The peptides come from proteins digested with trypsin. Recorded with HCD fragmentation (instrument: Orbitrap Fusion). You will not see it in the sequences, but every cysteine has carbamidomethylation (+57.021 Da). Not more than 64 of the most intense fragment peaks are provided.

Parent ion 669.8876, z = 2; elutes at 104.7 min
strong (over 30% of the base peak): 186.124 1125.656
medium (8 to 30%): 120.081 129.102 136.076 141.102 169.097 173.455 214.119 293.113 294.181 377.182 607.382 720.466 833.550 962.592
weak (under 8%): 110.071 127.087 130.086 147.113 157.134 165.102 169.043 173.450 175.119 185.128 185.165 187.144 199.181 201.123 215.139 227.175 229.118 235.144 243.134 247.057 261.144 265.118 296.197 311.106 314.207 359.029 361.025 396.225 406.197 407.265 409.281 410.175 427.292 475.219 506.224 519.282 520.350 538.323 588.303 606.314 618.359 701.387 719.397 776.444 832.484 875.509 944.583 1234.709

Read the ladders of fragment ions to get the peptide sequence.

The precursor at m/z 669.8876 with charge 2+ has a neutral mass of 1337.761 Da.

y series | from C-terminus | start H2O + H+ (19.018):
y1 147.113: +128.095 = K
y2 294.181: +147.068 = F
y3 407.265: +113.084 = L/I
y4 520.350: +113.085 = L/I
y5 607.382: +87.032 = S
y6 720.466: +113.084 = L/I
y7 833.550: +113.084 = L/I
y8 962.592: +129.042 = E
y9 1125.656: +163.064 = Y
Between the last y ion and the whole peptide (MH+): 213.11 = a gap that fits G + R, or N + V (order open)

With a proton (1.007) as the starting point, the b ladder from the N-terminus reads:
b2 214.119: +213.112 = a gap that fits G + R, or N + V (order open)
b3 377.182: +163.063 = Y
b4 506.224: +129.042 = E

These steps get as far as [gap 213.112]YELLSLLFK, leaving the gaps open. Leu and Ile weigh the same, so both are written L.

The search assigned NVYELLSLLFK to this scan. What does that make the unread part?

213.112: NV, 213.111 by calculation
Peptide mass: 1337.759 Da (calculated).

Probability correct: 99%
Marked peaks: 147.113 y1, 294.181 y2, 407.265 y3, 520.350 y4, 607.382 y5, 720.466 y6, 833.550 y7, 962.592 y8, 1125.656 y9, 214.119 b2, 377.182 b3, 506.224 b4, 129.102 y1-H2O, 130.086 y1-NH3, 944.583 y8-H2O, 186.124 a2, 199.181 int. LL-CO, 201.123 int. LS, 215.139 int. EL-CO, 227.175 int. LL, 243.134 int. EL, 265.118 int. YE-CO, 293.113 int. YE, 296.197 int. LLS-H2O, 314.207 int. LLS, 406.197 int. YEL, 427.292 int. LLSL, 519.282 int. YELL, 120.081 imm F, 136.076 imm Y